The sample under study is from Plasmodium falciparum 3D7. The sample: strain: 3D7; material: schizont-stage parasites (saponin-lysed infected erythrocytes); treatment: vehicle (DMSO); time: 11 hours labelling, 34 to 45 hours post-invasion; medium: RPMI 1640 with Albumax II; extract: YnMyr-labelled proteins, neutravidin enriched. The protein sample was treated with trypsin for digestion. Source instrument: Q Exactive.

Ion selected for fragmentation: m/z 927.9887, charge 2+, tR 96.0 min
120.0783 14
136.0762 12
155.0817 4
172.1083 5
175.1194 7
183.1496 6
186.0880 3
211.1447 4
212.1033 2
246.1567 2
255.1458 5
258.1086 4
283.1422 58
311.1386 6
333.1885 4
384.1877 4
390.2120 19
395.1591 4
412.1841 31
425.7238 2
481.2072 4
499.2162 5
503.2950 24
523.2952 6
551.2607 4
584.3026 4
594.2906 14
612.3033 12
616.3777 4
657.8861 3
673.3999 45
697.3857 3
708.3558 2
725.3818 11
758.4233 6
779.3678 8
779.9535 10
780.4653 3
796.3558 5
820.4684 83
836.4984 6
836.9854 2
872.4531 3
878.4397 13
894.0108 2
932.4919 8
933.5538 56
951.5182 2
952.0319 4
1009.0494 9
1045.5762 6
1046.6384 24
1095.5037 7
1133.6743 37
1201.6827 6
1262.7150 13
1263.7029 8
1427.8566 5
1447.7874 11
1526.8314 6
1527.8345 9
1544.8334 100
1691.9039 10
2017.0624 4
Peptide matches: {"YFPGQESLIFGILGSAR": "very strong"}
Modifications: none
Formula: C87H131N21O24
Calculated mass: 1853.9676 Da
Precursor error: -2.6 ppm
Matched intensity: 74%
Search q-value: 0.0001
Protein match: Major facilitator superfamily-related transporter, putative (PF3D7_0914700, Q8I305)
Ion assignments:
120.0783 14 unassigned
136.0762 12 imm. Y
155.0817 4 internal-PG
172.1083 5 unassigned
175.1194 7 y(1)
183.1496 6 unassigned
186.0880 3 internal-GQ
211.1447 4 unassigned
212.1033 2 unassigned
246.1567 2 y(2)
255.1458 5 unassigned
258.1086 4 internal-QE
283.1422 58 a(2)
311.1386 6 b(2)
333.1885 4 y(3)
384.1877 4 unassigned
390.2120 19 y(4)
395.1591 4 unassigned
412.1841 31 internal-PGQE
425.7238 2 unassigned
481.2072 4 unassigned
499.2162 5 internal-PGQES
503.2950 24 y(5)
523.2952 6 unassigned
551.2607 4 unassigned
584.3026 4 unassigned
594.2906 14 unassigned
612.3033 12 internal-PGQESL
616.3777 4 y(6)
657.8861 3 unassigned
673.3999 45 y(7)
697.3857 3 unassigned
708.3558 2 unassigned
725.3818 11 unassigned
758.4233 6 unassigned
779.3678 8 unassigned
779.9535 10 unassigned
780.4653 3 unassigned
796.3558 5 unassigned
820.4684 83 y(8)
836.4984 6 unassigned
836.9854 2 unassigned
872.4531 3 unassigned
878.4397 13 unassigned
894.0108 2 unassigned
932.4919 8 unassigned
933.5538 56 y(9)
951.5182 2 unassigned
952.0319 4 unassigned
1009.0494 9 unassigned
1045.5762 6 unassigned
1046.6384 24 y(10)
1095.5037 7 unassigned
1133.6743 37 y(11)
1201.6827 6 unassigned
1262.7150 13 y(12)
1263.7029 8 unassigned
1427.8566 5 unassigned
1447.7874 11 y(14)
1526.8314 6 y(15)-18
1527.8345 9 y(15)-18 M+1
1544.8334 100 y(15)
1691.9039 10 y(16)
2017.0624 4 unassigned